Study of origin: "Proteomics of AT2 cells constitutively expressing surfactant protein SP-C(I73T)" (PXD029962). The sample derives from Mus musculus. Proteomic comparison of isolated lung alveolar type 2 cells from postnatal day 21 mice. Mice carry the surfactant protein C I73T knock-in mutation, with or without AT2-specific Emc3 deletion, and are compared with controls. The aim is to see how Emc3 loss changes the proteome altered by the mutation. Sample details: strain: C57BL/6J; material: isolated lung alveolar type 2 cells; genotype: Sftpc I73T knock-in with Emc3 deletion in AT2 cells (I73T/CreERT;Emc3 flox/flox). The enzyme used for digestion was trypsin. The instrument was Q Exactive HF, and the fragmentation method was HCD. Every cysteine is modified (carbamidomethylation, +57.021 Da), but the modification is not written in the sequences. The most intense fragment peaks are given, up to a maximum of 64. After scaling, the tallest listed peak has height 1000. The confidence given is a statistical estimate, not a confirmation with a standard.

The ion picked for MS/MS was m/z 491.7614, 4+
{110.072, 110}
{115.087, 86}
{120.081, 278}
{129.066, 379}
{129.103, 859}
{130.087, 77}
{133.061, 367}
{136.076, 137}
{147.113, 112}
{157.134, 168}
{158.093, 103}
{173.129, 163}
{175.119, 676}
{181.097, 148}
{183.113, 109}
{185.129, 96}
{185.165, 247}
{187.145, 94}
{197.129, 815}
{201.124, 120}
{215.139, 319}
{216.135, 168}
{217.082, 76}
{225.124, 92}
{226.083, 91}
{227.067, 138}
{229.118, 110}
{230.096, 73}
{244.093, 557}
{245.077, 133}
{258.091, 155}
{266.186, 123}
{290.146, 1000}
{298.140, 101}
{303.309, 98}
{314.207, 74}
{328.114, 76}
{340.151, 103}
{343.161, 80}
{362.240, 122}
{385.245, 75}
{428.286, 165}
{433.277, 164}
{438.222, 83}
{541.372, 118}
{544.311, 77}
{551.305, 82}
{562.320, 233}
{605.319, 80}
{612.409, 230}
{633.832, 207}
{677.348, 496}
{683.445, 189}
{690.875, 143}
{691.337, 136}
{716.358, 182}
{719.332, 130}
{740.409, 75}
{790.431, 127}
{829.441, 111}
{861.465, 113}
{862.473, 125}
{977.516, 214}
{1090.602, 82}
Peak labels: 175.119 y(1) +R, 290.146 y(2) +D, 716.358 y(6), 829.441 y(7) +L, 605.319 y(10)++ +SHR, 633.832 y(11)++ +G, 158.093 y(1)-NH3, 225.124 b(2)-H2O, 340.151 b(3)-H2O, 215.139 a(2), 343.161 internal DQV, 438.222 internal GSHR, 110.072 immonium H
ID: EIDQVIGSHRLPTLDDR (confidence 90%)
Modifications: none
Calculated mass: 1963.0123 Da
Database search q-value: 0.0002
Stretches of unproven order: E1-I6, S8-R10, P12-D15